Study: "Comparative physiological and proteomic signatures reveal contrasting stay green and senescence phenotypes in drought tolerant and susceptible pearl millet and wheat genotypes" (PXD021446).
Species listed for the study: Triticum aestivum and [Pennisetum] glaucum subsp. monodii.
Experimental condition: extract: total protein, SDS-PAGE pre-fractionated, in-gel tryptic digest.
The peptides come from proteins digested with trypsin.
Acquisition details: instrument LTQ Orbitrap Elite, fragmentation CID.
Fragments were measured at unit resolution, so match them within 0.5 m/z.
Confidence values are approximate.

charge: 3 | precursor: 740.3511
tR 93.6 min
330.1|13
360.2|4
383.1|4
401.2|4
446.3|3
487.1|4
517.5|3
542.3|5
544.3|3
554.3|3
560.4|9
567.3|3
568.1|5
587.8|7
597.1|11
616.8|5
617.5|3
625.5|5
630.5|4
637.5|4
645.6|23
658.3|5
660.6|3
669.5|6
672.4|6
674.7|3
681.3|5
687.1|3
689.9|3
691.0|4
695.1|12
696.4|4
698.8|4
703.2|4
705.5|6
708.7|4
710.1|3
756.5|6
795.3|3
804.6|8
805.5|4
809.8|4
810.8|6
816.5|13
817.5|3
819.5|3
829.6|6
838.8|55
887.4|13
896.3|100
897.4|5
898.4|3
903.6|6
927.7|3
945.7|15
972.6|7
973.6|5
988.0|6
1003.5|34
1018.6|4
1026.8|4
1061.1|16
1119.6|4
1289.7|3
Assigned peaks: y4 = 360.2 | y6 = 554.3 | y7 = 669.5 | y8 = 816.5 | y10 = 972.6 | y11 = 1119.6 | y11^2 = 560.4 | y13 = 1289.7 | y13^2 = 645.6 | y14^2 = 695.1 | y17^2 = 838.8 | y18^2 = 896.3 | y19^2 = 945.7 | y20^2 = 1003.5 | b3 = 330.1 | b5 = 544.3 | y18-18^2 or y18-17^2 = 887.4 | y8 13C = 817.5 | y10 13C = 973.6
Putative peptide: VDDVDGETVGLFGVFDGHGGAR (confidence 99%)
Modified residues: none; Calculated mass: 2218.0291 Da; Precursor mass error: +1.1 ppm; Bond coverage: 12 of 21; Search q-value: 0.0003; Measured neutral mass: 2218.031 Da; Order taken from the database: V1-D2, G6-T8, G10-L11, G13-V14, G17-H18, G19-R22